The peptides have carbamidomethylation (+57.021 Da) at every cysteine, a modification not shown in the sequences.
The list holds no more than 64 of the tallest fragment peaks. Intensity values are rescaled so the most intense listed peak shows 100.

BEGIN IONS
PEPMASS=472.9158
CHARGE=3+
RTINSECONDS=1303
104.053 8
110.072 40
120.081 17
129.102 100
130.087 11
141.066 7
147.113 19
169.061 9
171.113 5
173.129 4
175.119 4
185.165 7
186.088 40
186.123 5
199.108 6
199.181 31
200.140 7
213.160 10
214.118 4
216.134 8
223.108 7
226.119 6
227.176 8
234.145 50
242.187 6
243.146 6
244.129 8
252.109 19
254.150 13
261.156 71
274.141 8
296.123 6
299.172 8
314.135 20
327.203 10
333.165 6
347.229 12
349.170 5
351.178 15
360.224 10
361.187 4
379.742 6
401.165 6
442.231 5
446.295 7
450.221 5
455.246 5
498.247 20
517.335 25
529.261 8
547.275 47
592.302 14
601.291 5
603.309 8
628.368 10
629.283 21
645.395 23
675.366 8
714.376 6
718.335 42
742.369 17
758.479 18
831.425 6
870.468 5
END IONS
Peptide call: HNVFMLKPTDSK (firm, 99%)
Modified residues: none
Calculated monoisotopic mass: 1415.7231 Da
Precursor error: +1.7 ppm
Share of listed intensity explained: 54%
Cleavages seen: 10 of 11
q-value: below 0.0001
Measured neutral mass: 1415.726 Da
Order taken from the database: H1-N2
Labelled peaks:
- y1-18, 129.102
- y2, 234.145
- y5, 547.275
- immonium H, 110.072
- b5, 629.283
- b4, 498.247
- internal PTD, 314.135
- y1, 147.113
- b2, 252.109
- b6, 742.369
- immonium F, 120.081
- b3, 351.178
- b10(2+), 592.302
- y1-17, 130.087
- internal KPT, 327.203
- y2-18, 216.134
- y5-18, 529.261
- y5(2+), 274.141
- y6, 675.366
- immonium M, 104.053
- b3-18, 333.165
- internal PTD-18, 296.123
- a6, 714.376
- internal PTDS, 401.165
- y4, 450.221
- internal KPTD, 442.231
- y3, 349.170
- b7, 870.468
- a5, 601.291
- internal NVF, 361.187

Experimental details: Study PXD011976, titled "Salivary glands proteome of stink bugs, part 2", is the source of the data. The sample was obtained from Nezara viridula. Sample conditions: material: salivary glands; sex and stage: mature female; extract: soluble protein extract, trypsin digest. Protease used: trypsin. MS/MS acquired on Q Exactive Plus.